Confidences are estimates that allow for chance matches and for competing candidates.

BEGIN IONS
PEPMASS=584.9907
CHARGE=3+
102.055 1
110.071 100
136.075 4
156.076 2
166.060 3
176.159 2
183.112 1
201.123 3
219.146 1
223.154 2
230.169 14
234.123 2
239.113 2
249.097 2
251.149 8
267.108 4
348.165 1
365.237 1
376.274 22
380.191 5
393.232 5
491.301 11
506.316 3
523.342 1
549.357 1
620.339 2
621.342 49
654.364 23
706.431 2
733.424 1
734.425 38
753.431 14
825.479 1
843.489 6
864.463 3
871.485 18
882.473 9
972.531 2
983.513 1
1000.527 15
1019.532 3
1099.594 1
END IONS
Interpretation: [TMT6plex]-YLDLHEVYDK[TMT6plex] (0.99)
Modified residues: a TMT 6/10/11-plex tag on the N-terminus and a TMT 6/10/11-plex tag on K10 | Error: +0.2 ppm | Intensity explained: 94% | Protein match: Splicing factor 3A subunit 3 (NEMVEDRAFT_v1g142815, A7T279) | Location: 139-148 | Species: Nematostella vectensis | Observed mass: 1751.950 Da | Residues the ladder does not order: none
Ion assignments: 376.274 [y1]; 491.301 [y2]; 654.364 [y3]; 753.431 [y4]; 882.473 [y5]; 1019.532 [y6]; 393.232 [b1]; 506.316 [b2]; 621.342 [b3]; 734.425 [b4]; 871.485 [b5]; 1000.527 [b6]; 1099.594 [b7]; 864.463 [y5-H2O]; 365.237 [a1]; 706.431 [a4]; 843.489 [a5]; 972.531 [a6]; 223.154 [internal-LH-CO]; 239.113 [internal-HE-CO]; 249.097 [internal-HE-H2O]; 251.149 [internal-LH]; 267.108 [internal-HE]; 380.191 [internal-LHE]; 102.055 [imm E]; 110.071 [imm H]; 136.075 [imm Y]; 230.169 [intact tag]

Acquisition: Biological source: Nematostella vectensis. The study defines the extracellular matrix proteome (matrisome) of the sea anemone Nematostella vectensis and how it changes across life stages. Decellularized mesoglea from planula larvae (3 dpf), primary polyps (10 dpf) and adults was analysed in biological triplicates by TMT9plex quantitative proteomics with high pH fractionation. Sample details: material: decellularized mesoglea (extracellular matrix). enzyme=trypsin. Instrument | Q Exactive.